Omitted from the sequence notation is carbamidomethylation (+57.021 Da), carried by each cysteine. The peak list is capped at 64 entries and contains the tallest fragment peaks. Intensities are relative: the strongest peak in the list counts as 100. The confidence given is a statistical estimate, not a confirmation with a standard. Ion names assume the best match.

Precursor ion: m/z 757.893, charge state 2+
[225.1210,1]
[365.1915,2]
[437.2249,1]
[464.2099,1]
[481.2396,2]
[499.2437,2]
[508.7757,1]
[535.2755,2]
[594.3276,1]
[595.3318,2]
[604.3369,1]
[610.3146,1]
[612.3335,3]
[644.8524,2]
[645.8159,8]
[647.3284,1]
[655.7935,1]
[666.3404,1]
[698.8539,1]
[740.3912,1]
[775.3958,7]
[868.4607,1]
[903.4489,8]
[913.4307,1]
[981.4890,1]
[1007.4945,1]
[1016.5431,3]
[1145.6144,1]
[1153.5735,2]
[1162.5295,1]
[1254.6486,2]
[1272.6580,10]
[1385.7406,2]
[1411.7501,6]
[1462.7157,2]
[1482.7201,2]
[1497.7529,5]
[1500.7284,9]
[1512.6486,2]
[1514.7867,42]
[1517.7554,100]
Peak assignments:
* 647.3284 = y4
* 775.3958 = y5 +Q
* 903.4489 = y6 +Q
* 1016.5431 = y7 +L
* 508.7757 = y7++
* 1272.6580 = y9 +QQ
* 1385.7406 = y10 +L
* 499.2437 = b4
* 612.3335 = b5 +L
* 740.3912 = b6 +Q
* 868.4607 = b7 +Q
* 1254.6486 = y9-H2O
* 225.1210 = b2-H2O
* 481.2396 = b4-H2O
* 594.3276 = b5-H2O
* 1514.7867 = precursor
Leading candidate: ELQQLQQEK(hib)ER
Match probability: 80%
Close rivals: something else - 20%

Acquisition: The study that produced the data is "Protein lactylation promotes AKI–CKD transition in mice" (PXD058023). Sampled organism(s): Mus musculus. Experimental condition: material: kidney. For digestion, trypsin was used. For these measurements the instrument was timsTOF Pro. Charge deconvolution was applied to those fragments whose charge was readable.